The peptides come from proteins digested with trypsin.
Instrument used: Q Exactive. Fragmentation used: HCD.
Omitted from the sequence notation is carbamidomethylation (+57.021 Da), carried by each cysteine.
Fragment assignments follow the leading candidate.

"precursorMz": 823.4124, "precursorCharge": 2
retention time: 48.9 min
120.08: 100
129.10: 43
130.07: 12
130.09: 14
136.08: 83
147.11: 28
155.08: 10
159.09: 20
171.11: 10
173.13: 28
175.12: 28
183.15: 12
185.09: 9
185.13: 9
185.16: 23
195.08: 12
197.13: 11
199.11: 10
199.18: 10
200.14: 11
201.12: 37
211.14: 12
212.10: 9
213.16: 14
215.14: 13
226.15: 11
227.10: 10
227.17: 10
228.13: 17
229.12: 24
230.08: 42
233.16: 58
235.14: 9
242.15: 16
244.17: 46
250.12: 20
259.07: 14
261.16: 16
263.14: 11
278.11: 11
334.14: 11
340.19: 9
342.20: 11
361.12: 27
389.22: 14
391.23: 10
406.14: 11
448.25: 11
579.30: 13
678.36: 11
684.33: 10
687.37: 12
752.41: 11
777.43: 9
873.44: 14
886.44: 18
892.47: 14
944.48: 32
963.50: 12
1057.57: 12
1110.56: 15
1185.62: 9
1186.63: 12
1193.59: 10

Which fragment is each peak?
  147.11 y1 +K
  244.17 y2 +P
  391.23 y3 +F
  448.25 y4 +G
  579.30 y5 +M
  678.36 y6 +V
  777.43 y7 +V
  892.47 y8 +D
  963.50 y9 +A
  1110.56 y10 +F
  261.16 b2 +FI
  389.22 b3 +Q
  129.10 y1-18
  130.09 y1-17
  226.15 y2-18
  1193.59 y11-64
  684.33 y12-18(2+)
  233.16 a2
  334.14 internal-FAD
  120.08 Imm-F

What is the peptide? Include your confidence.
  FIQM[Oxidation]FADVVMGFPK: 99%

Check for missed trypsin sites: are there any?
No.

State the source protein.
Pyruvate, phosphate dikinase (H8909_10475, A0ABR7KD48, Catenibacterium faecis), residues 136 to 149.

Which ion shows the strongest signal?
The ion Imm-F accounts for m/z 120.08: the immonium ion of phenylalanine.

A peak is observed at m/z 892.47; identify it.
The ion y8 accounts for m/z 892.47: the last 8 residues (DVVMGFPK), charge 1+.